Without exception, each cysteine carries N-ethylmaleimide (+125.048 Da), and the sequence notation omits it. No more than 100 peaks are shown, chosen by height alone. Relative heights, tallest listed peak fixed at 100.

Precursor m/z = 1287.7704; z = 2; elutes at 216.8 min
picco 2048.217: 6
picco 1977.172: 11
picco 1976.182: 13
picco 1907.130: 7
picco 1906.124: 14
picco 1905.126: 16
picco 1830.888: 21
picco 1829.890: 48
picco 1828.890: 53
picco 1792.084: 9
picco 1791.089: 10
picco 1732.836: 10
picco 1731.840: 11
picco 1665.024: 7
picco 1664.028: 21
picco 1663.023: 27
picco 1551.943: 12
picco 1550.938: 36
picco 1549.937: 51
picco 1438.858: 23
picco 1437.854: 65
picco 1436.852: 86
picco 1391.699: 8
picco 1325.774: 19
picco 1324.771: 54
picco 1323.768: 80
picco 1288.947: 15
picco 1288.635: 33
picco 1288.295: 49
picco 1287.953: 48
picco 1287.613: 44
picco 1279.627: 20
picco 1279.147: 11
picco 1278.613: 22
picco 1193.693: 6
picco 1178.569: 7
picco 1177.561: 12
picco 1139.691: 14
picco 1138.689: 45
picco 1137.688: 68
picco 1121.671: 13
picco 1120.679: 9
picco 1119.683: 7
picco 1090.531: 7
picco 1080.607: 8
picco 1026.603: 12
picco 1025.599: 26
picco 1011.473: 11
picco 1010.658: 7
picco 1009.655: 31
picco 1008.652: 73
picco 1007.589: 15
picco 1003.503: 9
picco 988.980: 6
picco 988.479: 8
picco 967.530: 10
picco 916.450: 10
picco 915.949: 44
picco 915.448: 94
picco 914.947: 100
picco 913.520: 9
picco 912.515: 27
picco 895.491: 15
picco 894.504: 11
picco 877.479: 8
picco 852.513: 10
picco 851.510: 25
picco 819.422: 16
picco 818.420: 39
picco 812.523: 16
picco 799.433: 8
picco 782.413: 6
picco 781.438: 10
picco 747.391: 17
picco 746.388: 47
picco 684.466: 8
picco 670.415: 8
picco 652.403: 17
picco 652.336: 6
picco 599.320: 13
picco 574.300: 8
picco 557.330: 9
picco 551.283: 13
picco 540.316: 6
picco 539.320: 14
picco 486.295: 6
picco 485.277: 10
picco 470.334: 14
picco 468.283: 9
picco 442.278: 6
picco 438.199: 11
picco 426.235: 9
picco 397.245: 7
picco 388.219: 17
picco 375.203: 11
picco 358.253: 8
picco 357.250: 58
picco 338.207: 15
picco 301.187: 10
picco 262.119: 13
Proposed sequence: ILSLTAANQLILWEPVGATLLPIK
Match confidence: high
Mods: none; Calculated monoisotopic mass: 2573.5196 Da; Bonds covered: 13 of 23; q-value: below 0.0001; Protein match: Lethal(2) giant larvae protein (l(2)gl, P08111); Residues: 97-120; Neutral mass: 2573.526 Da
Annotated peaks: y3 = 357.250, y3 M+1 = 358.253, int PVGAT = 426.235, y4 = 470.334, int PVGATL = 539.320, b7-H2O = 652.403, b7 = 670.415, y6 = 684.466, y8 = 812.523, b9-H2O = 894.504, b9-NH3 = 895.491, b9 = 912.515, b9 M+1 = 913.520, b10-H2O = 1007.589, y10 = 1008.652, y10 M+1 = 1009.655, y10 M+2 = 1010.658, b10 = 1025.599, b10 M+1 = 1026.603, y11-H2O = 1119.683, b11-H2O = 1120.679, y11 = 1137.688, y11 M+1 = 1138.689, y11 M+2 = 1139.691, y12 = 1323.768, y12 M+1 = 1324.771, y12 M+2 = 1325.774, y13 = 1436.852, y13 M+1 = 1437.854, y13 M+2 = 1438.858, y14 = 1549.937, y14 M+1 = 1550.938, y14 M+2 = 1551.943, y15 = 1663.023, y15 M+1 = 1664.028, y15 M+2 = 1665.024, y16 = 1791.089, y16 M+1 = 1792.084, y17 = 1905.126, y17 M+1 = 1906.124, y17 M+2 = 1907.130, y18 = 1976.182, y18 M+1 = 1977.172

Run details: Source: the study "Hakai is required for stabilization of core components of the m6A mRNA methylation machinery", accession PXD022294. The sample originates from Drosophila melanogaster. Conditions of this sample: strain: S2R+; material: cells; genotype: control knockdown (lacZ dsRNA). Proteolysis was carried out with trypsin. Setup: Q Exactive Plus, HCD.